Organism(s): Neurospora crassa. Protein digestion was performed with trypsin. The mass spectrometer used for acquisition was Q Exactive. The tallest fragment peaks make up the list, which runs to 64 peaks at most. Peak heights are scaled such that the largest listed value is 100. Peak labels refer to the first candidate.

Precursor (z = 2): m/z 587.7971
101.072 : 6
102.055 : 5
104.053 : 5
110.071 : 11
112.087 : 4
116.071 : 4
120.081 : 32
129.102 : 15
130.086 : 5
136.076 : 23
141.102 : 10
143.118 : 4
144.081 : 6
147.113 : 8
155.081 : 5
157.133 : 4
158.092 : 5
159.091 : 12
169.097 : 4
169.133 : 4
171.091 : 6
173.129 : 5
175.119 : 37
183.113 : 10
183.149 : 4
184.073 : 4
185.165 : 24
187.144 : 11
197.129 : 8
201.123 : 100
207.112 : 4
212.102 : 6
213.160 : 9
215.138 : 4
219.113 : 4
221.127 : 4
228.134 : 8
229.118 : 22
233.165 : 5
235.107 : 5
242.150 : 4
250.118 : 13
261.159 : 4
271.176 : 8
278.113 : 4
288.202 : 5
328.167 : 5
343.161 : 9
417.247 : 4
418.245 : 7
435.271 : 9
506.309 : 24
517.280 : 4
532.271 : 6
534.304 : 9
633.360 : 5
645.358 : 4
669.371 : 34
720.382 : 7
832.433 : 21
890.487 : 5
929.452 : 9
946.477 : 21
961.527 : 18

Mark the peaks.
y1 (175.119); y2 (288.202); y3 (435.271); y4 (506.309); y5 (669.371); y6 (832.433); y7 (946.477); b2 (229.118); b3 (343.161); y1-NH3 (158.092); y2-NH3 (271.176); y3-NH3 (418.245); y7-NH3 (929.452); a2 (201.123); internal YA-CO (207.112); internal AF (219.113); internal LN (228.134); internal FL-CO (233.165); internal YA (235.107); internal NY-CO (250.118); internal FL (261.159); internal NY (278.113); imm(R-NH3) (112.087); imm(F) (120.081); imm(Y) (136.076)

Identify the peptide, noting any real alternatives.
DLNYYAFLR
Probability: 99%

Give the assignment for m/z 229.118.
Ion: b2. m/z: 229.118. Corresponds to the first 2 residues (DL), charge 1+.

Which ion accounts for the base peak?
Ion a2 is the peak at m/z 201.123: the first 2 residues (DL), charge 1+, minus CO.

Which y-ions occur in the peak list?
y1, y2, y3, y4, y5, y6 and y7.

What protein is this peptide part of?
Cell division cycle protein 123 (NCU06497, Q7RYH8), residues 263 to 271.